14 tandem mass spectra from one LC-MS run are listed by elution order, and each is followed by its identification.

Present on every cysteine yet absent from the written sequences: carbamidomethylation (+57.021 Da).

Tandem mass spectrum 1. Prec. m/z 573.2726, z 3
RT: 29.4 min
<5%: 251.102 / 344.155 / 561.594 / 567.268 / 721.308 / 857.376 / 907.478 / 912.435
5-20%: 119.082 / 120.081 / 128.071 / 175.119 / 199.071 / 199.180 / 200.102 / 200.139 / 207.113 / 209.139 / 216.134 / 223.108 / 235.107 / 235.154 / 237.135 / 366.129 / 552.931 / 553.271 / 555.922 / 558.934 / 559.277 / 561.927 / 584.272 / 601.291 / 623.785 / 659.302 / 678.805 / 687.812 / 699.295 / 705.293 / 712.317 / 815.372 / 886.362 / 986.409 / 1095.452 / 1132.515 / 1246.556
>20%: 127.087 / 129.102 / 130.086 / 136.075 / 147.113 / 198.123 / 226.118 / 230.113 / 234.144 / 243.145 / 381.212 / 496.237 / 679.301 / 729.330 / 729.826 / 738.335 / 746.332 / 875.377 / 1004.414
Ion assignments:
| m/z | ion |
|---|---|
| 738.335 | y12++ |
| 129.102 | y1-H2O |
| 226.118 | b2-NH3 |
| 136.075 | imm. Y |
| 381.212 | y3 |
| 875.377 | y7 |
| 746.332 | y6 |
| 1004.414 | y8 |
| 147.113 | y1 |
| 243.145 | b2 |
| 234.144 | y2 |
| 729.826 | y12-NH3++ |
| 679.301 | y11-NH3++ |
| 230.113 | internal-TQ |
| 130.086 | y1-NH3 |
| 496.237 | y4 |
| 729.330 | y12-H2O++ |
| 120.081 | imm. F |
| 623.785 | y10++ |
| 659.302 | y5 |
| 678.805 | y11-H2O++ |
| 1246.556 | y10 |
| 1132.515 | y9 |
| 687.812 | y11++ |
| 366.129 | internal-SYD |
| 207.113 | internal-FS-CO |
| 223.108 | internal-SY-CO |
| 216.134 | y2-H2O |
| 986.409 | y8-H2O |
| 235.107 | internal-FS |
| 567.268 | parent-H2O+++ |
| 344.155 | internal-TQN |
| 251.102 | internal-SY |
Likeliest peptide: (carb)-AKTQNKEESYDFSK (high, 98%)

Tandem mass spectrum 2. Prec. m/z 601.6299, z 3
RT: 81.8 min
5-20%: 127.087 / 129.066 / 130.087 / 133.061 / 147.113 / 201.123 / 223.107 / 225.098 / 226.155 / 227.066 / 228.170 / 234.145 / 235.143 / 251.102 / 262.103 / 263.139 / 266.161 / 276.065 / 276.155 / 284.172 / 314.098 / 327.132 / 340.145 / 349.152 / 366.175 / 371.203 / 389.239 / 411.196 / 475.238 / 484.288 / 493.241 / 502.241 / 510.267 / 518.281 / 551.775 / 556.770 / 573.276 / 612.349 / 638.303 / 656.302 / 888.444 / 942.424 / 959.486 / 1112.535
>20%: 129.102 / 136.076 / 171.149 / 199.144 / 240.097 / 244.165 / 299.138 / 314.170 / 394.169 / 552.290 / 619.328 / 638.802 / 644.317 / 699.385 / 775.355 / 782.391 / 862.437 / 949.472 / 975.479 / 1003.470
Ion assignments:
| m/z | ion |
|---|---|
| 136.076 | imm. Y |
| 129.102 | y1-H2O |
| 949.472 | y8 |
| 699.385 | y6 |
| 862.437 | y7 |
| 638.802 | y10++ iso1 |
| 371.203 | y3 |
| 556.770 | y9++ |
| 638.303 | y10++ |
| 411.196 | b3-H2O |
| 284.172 | y2 |
| 147.113 | y1 |
| 484.288 | y4 |
| 1112.535 | y9 |
| 510.267 | b4-H2O |
| 130.087 | y1-NH3 |
| 612.349 | y5 |
| 475.238 | y8++ |
| 266.161 | y2-H2O |
Likeliest peptide: (carb)-EQKVYYSYSQISHK (high, 98%)

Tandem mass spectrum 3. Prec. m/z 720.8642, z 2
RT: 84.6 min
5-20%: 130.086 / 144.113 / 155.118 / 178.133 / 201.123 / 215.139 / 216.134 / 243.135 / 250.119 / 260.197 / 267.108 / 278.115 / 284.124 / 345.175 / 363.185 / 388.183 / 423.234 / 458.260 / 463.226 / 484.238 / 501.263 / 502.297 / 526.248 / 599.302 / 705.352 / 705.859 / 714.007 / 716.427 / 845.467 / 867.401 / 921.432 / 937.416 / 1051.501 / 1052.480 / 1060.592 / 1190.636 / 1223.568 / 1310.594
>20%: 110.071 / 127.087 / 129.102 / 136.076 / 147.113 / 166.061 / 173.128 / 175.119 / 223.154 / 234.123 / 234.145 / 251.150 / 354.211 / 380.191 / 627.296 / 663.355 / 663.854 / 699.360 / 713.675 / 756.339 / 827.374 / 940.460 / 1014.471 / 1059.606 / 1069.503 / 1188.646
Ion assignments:
| m/z | ion |
|---|---|
| 129.102 | a1 |
| 827.374 | y7 |
| 940.460 | y8 |
| 1069.503 | y9 |
| 136.076 | imm. Y |
| 234.145 | y2 |
| 756.339 | y6 |
| 627.296 | y5 |
| 147.113 | y1 |
| 354.211 | b3-H2O |
| 526.248 | y4 |
| 130.086 | y1-NH3 |
| 345.175 | y3-H2O |
| 363.185 | y3 |
| 1051.501 | y9-H2O |
| 458.260 | internal-SKEL |
| 484.238 | b4-NH3 |
| 243.135 | internal-EL |
| 216.134 | a2 |
| 501.263 | b4 |
| 215.139 | internal-EL-CO |
| 599.302 | y10++ |
| 1052.480 | y9-NH3 |
Likeliest peptide: (carb)-LSKELAETYESK (high, 99%)

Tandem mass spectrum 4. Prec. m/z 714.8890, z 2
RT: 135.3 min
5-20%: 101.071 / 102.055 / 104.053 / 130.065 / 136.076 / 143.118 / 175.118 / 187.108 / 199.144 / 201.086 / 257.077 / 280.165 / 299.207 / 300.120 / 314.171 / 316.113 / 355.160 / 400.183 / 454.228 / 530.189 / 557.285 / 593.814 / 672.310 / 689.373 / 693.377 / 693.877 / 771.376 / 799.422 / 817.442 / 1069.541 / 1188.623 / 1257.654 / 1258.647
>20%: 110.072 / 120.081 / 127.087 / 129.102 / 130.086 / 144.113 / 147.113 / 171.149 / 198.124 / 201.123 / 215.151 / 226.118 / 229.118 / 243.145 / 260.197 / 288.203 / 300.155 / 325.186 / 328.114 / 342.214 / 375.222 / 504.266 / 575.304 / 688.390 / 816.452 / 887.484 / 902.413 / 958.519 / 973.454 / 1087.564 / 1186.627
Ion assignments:
| m/z | ion |
|---|---|
| 1087.564 | y10 |
| 958.519 | y9 |
| 226.118 | b2-NH3 |
| 887.484 | y8 |
| 1186.627 | y11 |
| 129.102 | y1-H2O |
| 325.186 | b3-NH3 |
| 243.145 | b2 |
| 144.113 | a1 |
| 147.113 | y1 |
| 342.214 | b3 |
| 201.123 | internal-VE-CO |
| 229.118 | internal-VE |
| 575.304 | y5 |
| 688.390 | y6 |
| 816.452 | y7 |
| 130.086 | y1-NH3 |
| 260.197 | y2 |
| 215.151 | a2 |
| 300.155 | internal-AVE |
| 504.266 | y4 |
| 375.222 | y3 |
| 799.422 | y7-NH3 |
| 454.228 | b4-NH3 |
| 314.171 | internal-LAE |
| 102.055 | imm. E |
| 101.071 | imm. Q |
| 316.113 | internal-AED |
| 201.086 | internal-EA |
| 593.814 | y11++ |
| 400.183 | internal-EAAQ |
Likeliest peptide: (carb)-KAVEAAQLAEDLK (high, 98%)

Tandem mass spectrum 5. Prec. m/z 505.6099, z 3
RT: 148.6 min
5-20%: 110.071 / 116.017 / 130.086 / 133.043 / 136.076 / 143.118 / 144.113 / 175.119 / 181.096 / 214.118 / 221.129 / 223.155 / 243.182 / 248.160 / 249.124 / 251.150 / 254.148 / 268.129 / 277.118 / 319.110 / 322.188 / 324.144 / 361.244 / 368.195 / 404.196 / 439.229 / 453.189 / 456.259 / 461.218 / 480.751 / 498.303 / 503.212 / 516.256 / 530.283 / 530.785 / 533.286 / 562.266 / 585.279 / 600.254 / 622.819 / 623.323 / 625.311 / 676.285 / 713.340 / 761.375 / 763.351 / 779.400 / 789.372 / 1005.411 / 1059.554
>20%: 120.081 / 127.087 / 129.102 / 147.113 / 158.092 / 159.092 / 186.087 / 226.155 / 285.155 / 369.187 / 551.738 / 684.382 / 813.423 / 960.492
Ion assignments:
| m/z | ion |
|---|---|
| 120.081 | imm. F |
| 127.087 | b2-H2O++ |
| 960.492 | y7 |
| 186.087 | internal-NA |
| 285.155 | internal-VNA |
| 129.102 | y1-H2O |
| 158.092 | internal-NA-CO |
| 147.113 | y1 |
| 684.382 | y5 |
| 159.092 | imm. W |
| 813.423 | y6 |
| 110.071 | imm. H |
| 498.303 | y4 |
| 130.086 | y1-NH3 |
| 480.751 | y7++ |
| 439.229 | b4-NH3 |
| 248.160 | y2 |
| 1059.554 | y8 |
| 254.148 | b2-NH3 |
| 144.113 | a1 |
| 456.259 | b4 |
| 562.266 | internal-VFEW |
| 368.195 | b3-NH3 |
| 361.244 | y3 |
| 251.150 | internal-HI |
| 324.144 | internal-WH |
| 243.182 | a2 |
| 249.124 | internal-FE-CO |
| 530.785 | y8++ iso1 |
| 453.189 | internal-EWH |
| 623.323 | y10++ iso1 |
| 600.254 | internal-FEWH |
| 214.118 | internal-VN |
| 223.155 | internal-HI-CO |
| 622.819 | y10++ |
| 277.118 | internal-FE |
| 530.283 | y8++ |
Likeliest peptide: (carb)-KVNAVFEWHITK (high, 99%)

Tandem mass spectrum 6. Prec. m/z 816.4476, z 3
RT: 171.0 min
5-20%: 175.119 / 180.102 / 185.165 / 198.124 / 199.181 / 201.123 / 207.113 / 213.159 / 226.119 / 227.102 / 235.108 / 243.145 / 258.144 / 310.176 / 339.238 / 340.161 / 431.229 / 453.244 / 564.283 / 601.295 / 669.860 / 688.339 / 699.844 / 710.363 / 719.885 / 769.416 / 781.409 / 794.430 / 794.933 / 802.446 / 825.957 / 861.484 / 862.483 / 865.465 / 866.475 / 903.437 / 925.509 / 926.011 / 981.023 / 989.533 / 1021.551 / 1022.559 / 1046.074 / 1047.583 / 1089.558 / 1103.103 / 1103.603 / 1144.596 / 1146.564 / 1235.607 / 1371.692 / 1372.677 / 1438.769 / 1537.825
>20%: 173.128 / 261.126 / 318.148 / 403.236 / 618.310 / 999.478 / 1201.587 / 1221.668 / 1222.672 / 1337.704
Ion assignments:
| m/z | ion |
|---|---|
| 999.478 | y8 |
| 1337.704 | y11 |
| 340.161 | b3-NH3 |
| 989.533 | y17++ |
| 926.011 | y16++ iso1 |
| 1103.603 | y19++ iso1 |
| 688.339 | y5 |
| 925.509 | y16++ |
| 861.484 | y15++ |
| 1103.103 | y19++ |
| 1438.769 | y12 |
| 310.176 | y2 |
| 981.023 | y17-NH3++ |
| 339.238 | internal-PLK |
| 226.119 | b2-NH3 |
| 453.244 | b4-NH3 |
| 1537.825 | y13 |
| 825.957 | y14++ |
| 1046.074 | y18++ |
| 769.416 | y13++ |
| 564.283 | y9++ |
| 243.145 | b2 |
| 719.885 | y12++ |
Likeliest peptide: (carb)-KANLQQAIVTPLKPVDNTYYK (high, 99%)

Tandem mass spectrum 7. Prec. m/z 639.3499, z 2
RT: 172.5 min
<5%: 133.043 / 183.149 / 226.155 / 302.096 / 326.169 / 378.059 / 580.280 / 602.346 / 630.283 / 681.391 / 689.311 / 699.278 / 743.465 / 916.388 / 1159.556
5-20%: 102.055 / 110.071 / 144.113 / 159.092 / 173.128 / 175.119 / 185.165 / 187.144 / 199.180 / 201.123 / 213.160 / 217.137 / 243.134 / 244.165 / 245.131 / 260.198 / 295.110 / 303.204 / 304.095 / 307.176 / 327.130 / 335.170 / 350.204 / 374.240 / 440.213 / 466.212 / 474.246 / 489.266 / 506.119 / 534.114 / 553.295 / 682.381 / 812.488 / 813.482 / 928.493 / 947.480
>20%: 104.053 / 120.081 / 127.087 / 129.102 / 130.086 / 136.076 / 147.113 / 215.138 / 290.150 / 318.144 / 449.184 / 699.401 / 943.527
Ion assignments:
| m/z | ion |
|---|---|
| 699.401 | y6 |
| 318.144 | b2-NH3 |
| 129.102 | y1-H2O |
| 136.076 | imm. Y |
| 104.053 | imm. M |
| 147.113 | y1 |
| 943.527 | y8 |
| 130.086 | y1-NH3 |
| 449.184 | b3-NH3 |
| 812.488 | y7 |
| 466.212 | b3 |
| 144.113 | a1 |
| 335.170 | b2 |
| 307.176 | a2 |
| 217.137 | internal-ML-CO |
| 440.213 | internal-PLDN |
| 350.204 | y6++ |
| 374.240 | y3 |
| 295.110 | internal-YM |
| 553.295 | internal-PLDNL |
| 489.266 | y4 |
| 245.131 | internal-ML |
| 682.381 | y6-NH3 |
| 260.198 | y2 |
| 326.169 | internal-PLD |
| 681.391 | y6-H2O |
| 602.346 | y5 |
Likeliest peptide: (carb)-KYMLPLDNLK (high, 98%)

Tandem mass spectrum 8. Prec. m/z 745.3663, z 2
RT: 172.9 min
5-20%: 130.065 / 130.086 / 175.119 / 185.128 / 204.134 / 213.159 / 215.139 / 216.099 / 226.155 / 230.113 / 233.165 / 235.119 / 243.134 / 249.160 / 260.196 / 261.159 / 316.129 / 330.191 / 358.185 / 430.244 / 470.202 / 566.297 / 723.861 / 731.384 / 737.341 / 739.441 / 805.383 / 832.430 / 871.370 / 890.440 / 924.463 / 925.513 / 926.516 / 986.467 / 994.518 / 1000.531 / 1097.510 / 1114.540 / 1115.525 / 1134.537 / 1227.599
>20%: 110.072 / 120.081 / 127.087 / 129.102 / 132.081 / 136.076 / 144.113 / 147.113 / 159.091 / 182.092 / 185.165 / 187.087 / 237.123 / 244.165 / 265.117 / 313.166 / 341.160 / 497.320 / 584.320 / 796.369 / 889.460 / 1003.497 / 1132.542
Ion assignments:
| m/z | ion |
|---|---|
| 244.165 | y2 |
| 584.320 | y5 |
| 341.160 | b2-NH3 |
| 129.102 | y1-H2O |
| 1132.542 | y10 |
| 159.091 | imm. W |
| 1003.497 | y9 |
| 120.081 | imm. F |
| 147.113 | y1 |
| 144.113 | a1 |
| 889.460 | y8 |
| 1114.540 | y10-H2O |
| 330.191 | a2 |
| 226.155 | y2-H2O |
| 731.384 | y6 |
| 1115.525 | y10-NH3 |
| 470.202 | b3-NH3 |
| 130.086 | y1-NH3 |
| 358.185 | b2 |
| 316.129 | internal-WE |
| 832.430 | y7 |
| 986.467 | y9-NH3 |
| 430.244 | y3 |
Likeliest peptide: (carb)-KWENGTFPGWPK (fairly high, 90%) or K(carb)WENGTFPGWPK (very low, 10%)
The doubt is over which residue is modified.

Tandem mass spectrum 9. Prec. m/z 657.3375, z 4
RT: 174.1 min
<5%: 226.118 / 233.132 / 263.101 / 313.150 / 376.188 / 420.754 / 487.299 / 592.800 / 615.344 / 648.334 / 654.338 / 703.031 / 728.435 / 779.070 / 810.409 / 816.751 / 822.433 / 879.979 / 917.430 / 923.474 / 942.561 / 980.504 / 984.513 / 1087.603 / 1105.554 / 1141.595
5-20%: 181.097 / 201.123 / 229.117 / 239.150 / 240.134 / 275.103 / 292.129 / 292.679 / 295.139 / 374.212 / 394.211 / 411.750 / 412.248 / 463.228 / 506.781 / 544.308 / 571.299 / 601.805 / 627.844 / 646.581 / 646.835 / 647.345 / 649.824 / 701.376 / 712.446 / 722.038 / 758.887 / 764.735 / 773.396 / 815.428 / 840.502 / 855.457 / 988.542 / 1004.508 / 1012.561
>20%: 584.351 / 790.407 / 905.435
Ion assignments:
| m/z | ion |
|---|---|
| 584.351 | y5 |
| 292.129 | internal-GFS |
| 722.038 | y19+++ |
| 764.735 | y20+++ |
| 758.887 | y13++ |
| 229.117 | internal-LD |
| 412.248 | y7-NH3++ |
| 201.123 | internal-LD-CO |
| 374.212 | y3 |
| 701.376 | y12++ |
| 1012.561 | y9 |
| 292.679 | y5++ |
| 815.428 | y14++ |
| 627.844 | y11++ |
| 506.781 | y9++ |
| 571.299 | y10++ |
| 840.502 | y7 |
| 712.446 | y6 |
| 463.228 | b3 |
| 980.504 | y17++ |
| 420.754 | y7++ |
| 263.101 | internal-DF |
| 1141.595 | y10 |
| 703.031 | y18+++ |
| 487.299 | y4 |
| 376.188 | internal-LDF |
Likeliest peptide: (carb)-YQKGFSDKLDFLEGDQKPLAQR (fairly high, 95%)

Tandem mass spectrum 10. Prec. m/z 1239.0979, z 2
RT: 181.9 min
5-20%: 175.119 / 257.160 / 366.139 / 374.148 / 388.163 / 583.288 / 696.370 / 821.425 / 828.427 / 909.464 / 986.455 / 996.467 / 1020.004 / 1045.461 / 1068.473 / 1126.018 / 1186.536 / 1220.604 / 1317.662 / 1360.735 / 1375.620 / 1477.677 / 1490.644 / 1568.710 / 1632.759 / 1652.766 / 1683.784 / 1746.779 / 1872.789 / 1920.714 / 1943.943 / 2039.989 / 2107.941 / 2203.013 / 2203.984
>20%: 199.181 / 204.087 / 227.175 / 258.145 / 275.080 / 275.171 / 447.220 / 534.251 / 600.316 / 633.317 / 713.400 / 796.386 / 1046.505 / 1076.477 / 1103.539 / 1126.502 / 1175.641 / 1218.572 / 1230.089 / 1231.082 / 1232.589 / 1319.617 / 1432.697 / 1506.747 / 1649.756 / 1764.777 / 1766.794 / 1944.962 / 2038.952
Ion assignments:
| m/z | ion |
|---|---|
| 534.251 | y5 |
| 1103.539 | y10 |
| 796.386 | y7 |
| 1218.572 | y11 |
| 258.145 | y2-NH3 |
| 1319.617 | y12 |
| 275.171 | y2 |
| 227.175 | b2 |
| 1649.756 | y15 |
| 447.220 | y4 |
| 1764.777 | y16 |
| 633.317 | y6 |
| 1432.697 | y13 |
| 199.181 | a2 |
| 600.316 | b5 |
| 1076.477 | y19++ |
| 275.080 | internal-CN |
| 1230.089 | parent-H2O++ |
| 713.400 | b6 |
| 1944.962 | b17 iso1 |
| 909.464 | y8 |
| 2203.013 | b20 |
| 257.160 | y2-H2O |
| 828.427 | b7 |
| 374.148 | internal-VCN |
| 388.163 | internal-CNI |
| 1045.461 | b9 |
| 1568.710 | b14 |
| 1632.759 | y15-NH3 |
| 1943.943 | b17 |
| 996.467 | y18++ |
| 583.288 | b5-NH3 |
| 696.370 | b6-NH3 |
| 1746.779 | y16-H2O |
| 1126.018 | y20++ |
Likeliest peptide: LLVCNIDGCLTN(deam)GHIYVSGDQK (high, 99%)

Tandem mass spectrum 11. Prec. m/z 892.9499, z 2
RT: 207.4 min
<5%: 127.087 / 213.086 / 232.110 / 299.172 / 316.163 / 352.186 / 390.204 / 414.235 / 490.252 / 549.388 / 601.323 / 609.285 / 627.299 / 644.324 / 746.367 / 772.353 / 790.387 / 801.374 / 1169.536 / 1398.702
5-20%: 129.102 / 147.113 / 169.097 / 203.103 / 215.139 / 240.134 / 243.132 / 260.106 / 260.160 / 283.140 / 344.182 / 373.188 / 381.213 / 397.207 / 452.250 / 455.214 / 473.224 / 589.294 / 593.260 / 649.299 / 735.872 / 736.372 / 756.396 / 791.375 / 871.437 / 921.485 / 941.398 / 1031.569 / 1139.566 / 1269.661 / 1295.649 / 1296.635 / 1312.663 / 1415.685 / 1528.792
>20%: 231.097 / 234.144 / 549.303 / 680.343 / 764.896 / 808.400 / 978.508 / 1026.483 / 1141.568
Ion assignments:
| m/z | ion |
|---|---|
| 549.303 | y5 |
| 978.508 | y9 |
| 1141.568 | y10 |
| 231.097 | b2 |
| 680.343 | y6 |
| 808.400 | y7 |
| 234.144 | y2 |
| 203.103 | a2 |
| 791.375 | y7-NH3 |
| 344.182 | b3 |
| 381.213 | y3 |
| 473.224 | b4 |
| 129.102 | y1-H2O |
| 243.132 | internal-EL |
| 260.106 | internal-QM |
| 147.113 | y1 |
| 921.485 | y8 |
| 373.188 | internal-IQM |
| 1295.649 | y11-NH3 |
| 1312.663 | y11 |
| 455.214 | b4-H2O |
| 452.250 | y4 |
| 169.097 | internal-PA |
| 215.139 | internal-EL-CO |
| 213.086 | b2-H2O |
| 414.235 | internal-LEK(carb) |
| 627.299 | b5-NH3 |
| 316.163 | internal-PAF |
| 644.324 | b5 |
| 790.387 | y7-H2O |
| 299.172 | internal-GIQ |
| 232.110 | internal-QM-CO |
Likeliest peptide: TELEK(carb)YGIQMPAFSK (high, 99%)

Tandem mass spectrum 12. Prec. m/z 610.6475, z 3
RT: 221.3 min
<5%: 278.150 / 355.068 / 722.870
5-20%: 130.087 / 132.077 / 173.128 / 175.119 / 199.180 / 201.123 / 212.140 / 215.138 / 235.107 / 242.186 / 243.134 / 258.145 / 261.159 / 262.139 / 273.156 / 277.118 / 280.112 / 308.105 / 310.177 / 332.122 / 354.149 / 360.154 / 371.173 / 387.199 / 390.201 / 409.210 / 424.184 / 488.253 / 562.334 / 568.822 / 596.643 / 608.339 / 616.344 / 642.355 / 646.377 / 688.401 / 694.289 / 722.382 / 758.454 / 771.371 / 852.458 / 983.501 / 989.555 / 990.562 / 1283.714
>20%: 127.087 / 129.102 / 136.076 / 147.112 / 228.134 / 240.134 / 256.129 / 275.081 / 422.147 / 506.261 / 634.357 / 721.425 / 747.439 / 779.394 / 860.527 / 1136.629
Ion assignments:
| m/z | ion |
|---|---|
| 506.261 | y4 |
| 129.102 | y1-H2O |
| 634.357 | y5 |
| 275.081 | internal-NC |
| 747.439 | y6 |
| 256.129 | b2-NH3 |
| 147.112 | y1 |
| 422.147 | internal-NCF |
| 779.394 | y12++ |
| 1136.629 | y9 |
| 860.527 | y7 |
| 642.355 | y10++ |
| 360.154 | internal-PFD |
| 1283.714 | y10 |
| 262.139 | y2 |
| 130.087 | y1-NH3 |
| 273.156 | b2 |
| 990.562 | y8 iso1 |
| 989.555 | y8 |
| 277.118 | internal-FE |
| 242.186 | internal-IK |
| 280.112 | internal-CF-CO |
| 243.134 | internal-EI |
| 488.253 | y4-H2O |
| 722.382 | y11++ |
| 616.344 | y5-H2O |
| 694.289 | b5 |
| 568.822 | y9++ |
| 215.138 | internal-EI-CO |
| 308.105 | internal-CF |
| 424.184 | internal-FFE |
| 409.210 | y3 |
| 390.201 | internal-FEI |
| 387.199 | b3 |
Likeliest peptide: (carb)-TKNCFFEIIKPFDK (high, 99%)

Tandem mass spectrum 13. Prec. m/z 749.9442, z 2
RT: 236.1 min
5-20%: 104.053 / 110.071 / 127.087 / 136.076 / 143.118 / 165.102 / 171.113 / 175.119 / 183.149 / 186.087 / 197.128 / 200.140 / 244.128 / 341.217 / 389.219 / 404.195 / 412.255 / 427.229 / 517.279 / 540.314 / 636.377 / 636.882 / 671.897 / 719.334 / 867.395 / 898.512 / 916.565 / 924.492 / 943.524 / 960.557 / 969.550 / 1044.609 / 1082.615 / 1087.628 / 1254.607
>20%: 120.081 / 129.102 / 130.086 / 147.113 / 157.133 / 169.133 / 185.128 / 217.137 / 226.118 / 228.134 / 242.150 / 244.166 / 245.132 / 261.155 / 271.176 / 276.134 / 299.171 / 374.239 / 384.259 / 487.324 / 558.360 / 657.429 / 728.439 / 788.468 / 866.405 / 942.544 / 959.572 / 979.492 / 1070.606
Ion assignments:
| m/z | ion |
|---|---|
| 261.155 | y2 |
| 129.102 | y1-H2O |
| 558.360 | y5 |
| 788.468 | y7 |
| 374.239 | y3 |
| 299.171 | b4 |
| 157.133 | a2 |
| 147.113 | y1 |
| 657.429 | y6 |
| 487.324 | y4 |
| 185.128 | b2 |
| 228.134 | internal-LN |
| 384.259 | a5 |
| 271.176 | a4 |
| 1070.606 | y9-NH3 |
| 942.544 | y8-NH3 |
| 959.572 | y8 |
| 242.150 | b3 |
| 130.086 | y1-NH3 |
| 244.128 | y2-NH3 |
| 171.113 | internal-GL |
| 1087.628 | y9 |
| 143.118 | internal-GL-CO |
| 412.255 | b5 |
| 200.140 | internal-LN-CO |
| 341.217 | internal-LLN |
| 186.087 | internal-AGG |
| 104.053 | imm. M |
| 540.314 | b6 |
| 924.492 | b9-NH3 |
Likeliest peptide: LAGGLQK(carb)MVALLNK (high, 99%)

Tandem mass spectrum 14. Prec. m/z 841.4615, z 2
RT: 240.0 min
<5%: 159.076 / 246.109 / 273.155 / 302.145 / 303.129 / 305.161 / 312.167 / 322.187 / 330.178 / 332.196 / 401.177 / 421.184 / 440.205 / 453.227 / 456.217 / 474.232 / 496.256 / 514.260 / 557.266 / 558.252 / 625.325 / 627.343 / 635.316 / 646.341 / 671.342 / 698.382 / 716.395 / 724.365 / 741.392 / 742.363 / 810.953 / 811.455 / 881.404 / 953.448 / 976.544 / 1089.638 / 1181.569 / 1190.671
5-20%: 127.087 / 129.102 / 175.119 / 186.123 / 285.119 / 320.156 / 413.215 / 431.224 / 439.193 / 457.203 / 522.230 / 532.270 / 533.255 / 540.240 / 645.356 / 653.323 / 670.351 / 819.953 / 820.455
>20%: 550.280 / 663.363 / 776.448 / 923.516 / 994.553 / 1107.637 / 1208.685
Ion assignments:
| m/z | ion |
|---|---|
| 994.553 | y8 |
| 550.280 | y4 |
| 1208.685 | y10 |
| 923.516 | y7 |
| 1107.637 | y9 |
| 663.363 | y5 |
| 776.448 | y6 |
| 457.203 | b5-NH3 |
| 533.255 | y4-NH3 |
| 175.119 | y1 |
| 532.270 | y4-H2O |
| 670.351 | b7-H2O |
| 285.119 | b4-H2O |
| 558.252 | b6-NH3 |
| 557.266 | b6-H2O |
| 456.217 | b5-H2O |
| 159.076 | b2 |
| 246.109 | b3 |
| 330.178 | internal-GK(carb)T |
| 312.167 | internal-GK(carb)T-H2O |
| 303.129 | b4 |
| 322.187 | y2 |
| 646.341 | y5-NH3 |
| 474.232 | b5 |
| 1190.671 | y10-H2O |
| 273.155 | internal-K(carb)T |
| 332.196 | internal-IAF |
| 671.342 | b7-NH3 |
| 741.392 | b8-H2O |
| 453.227 | y3 |
| 305.161 | y2-NH3 |
Likeliest peptide: TGSGK(carb)TIAFLLPMFR (high, 98%)

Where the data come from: The sample under study is from Homo sapiens. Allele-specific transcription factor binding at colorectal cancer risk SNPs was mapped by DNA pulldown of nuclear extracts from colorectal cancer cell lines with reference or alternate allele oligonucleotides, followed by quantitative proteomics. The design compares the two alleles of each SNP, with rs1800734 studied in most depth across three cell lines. Experimental condition: strain: LoVo. The digestion used trypsin. MS/MS fragmentation: HCD.